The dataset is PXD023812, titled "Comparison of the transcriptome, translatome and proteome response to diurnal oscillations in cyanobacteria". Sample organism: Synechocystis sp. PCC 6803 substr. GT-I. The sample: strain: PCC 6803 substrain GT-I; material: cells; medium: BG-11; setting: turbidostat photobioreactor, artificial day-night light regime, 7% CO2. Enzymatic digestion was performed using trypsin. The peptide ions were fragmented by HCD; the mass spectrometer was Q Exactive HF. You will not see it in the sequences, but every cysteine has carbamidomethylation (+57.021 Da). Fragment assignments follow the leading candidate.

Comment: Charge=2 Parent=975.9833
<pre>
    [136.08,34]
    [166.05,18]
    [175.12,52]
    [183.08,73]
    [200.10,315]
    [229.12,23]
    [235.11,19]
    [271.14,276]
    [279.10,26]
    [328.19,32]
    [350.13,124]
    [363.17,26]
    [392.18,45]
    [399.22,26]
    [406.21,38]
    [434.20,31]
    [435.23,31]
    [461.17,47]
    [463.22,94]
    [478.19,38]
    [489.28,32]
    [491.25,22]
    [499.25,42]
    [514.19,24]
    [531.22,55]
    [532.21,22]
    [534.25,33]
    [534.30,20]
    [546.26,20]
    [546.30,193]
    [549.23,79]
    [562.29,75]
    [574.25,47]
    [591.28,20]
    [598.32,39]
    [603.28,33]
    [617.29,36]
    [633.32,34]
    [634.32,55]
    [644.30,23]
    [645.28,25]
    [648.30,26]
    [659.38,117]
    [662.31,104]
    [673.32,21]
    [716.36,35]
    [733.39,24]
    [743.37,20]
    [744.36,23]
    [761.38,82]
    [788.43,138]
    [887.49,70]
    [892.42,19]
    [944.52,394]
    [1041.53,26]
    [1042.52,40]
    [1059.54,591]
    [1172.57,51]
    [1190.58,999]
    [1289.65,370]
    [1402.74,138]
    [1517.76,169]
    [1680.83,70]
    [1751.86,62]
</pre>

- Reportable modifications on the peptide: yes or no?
  Yes, modified as follows: deamidation on N9.

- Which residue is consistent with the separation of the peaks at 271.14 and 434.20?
  The distance between the peaks is 163.06, which fits the residue mass of tyrosine (Y), 163.06.

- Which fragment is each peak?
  {"y1": 175.12, "y5": 489.28, "y6": 546.30, "y7": 659.38, "y8": 788.43, "y9": 887.49, "y10": 944.52, "y11": 1059.54, "y12": 1190.58, "y13": 1289.65, "y14": 1402.74, "y15": 1517.76, "y16": 1680.83, "y17": 1751.86, "b2": 200.10, "b3": 271.14, "b4": 434.20, "b5": 549.23, "b6": 662.31, "b7": 761.38, "b8": 892.42, "y11-18": 1041.53, "y11-17": 1042.52, "y12-18": 1172.57, "b2-17": 183.08, "b5-18": 531.22, "b5-17": 532.21, "b6-18": 644.30, "b6-17": 645.28, "b7-18": 743.37, "b7-17": 744.36, "a4": 406.21, "a6": 634.32, "a7": 733.39, "int. DL": 229.12, "int. AY": 235.11, "int. YD": 279.10, "int. DLV": 328.19, "int. AYD": 350.13, "int. QAY": 363.17, "int. YDL": 392.18, "int. GVEI": 399.22, "int. AYDL": 463.22, "int. QAYD": 478.19, "int. YDLV": 491.25, "immonium Y": 136.08}

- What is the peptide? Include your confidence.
  AQAYDLVMN(deam)GVEIGGGSLR
Posterior probability: 99%

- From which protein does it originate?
  Aspartate--tRNA(Asp/Asn) ligase (aspS, P73851), residues 477 to 495.

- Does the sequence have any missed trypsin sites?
  Zero missed sites.

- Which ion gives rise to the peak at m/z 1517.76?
  m/z: 1517.76 | Ion: y15 | Description: the last 15 residues (DLVMNGVEIGGGSLR), charge 1+

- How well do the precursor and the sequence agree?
  The deviation from the calculated m/z of 975.9831 is +0.2 ppm.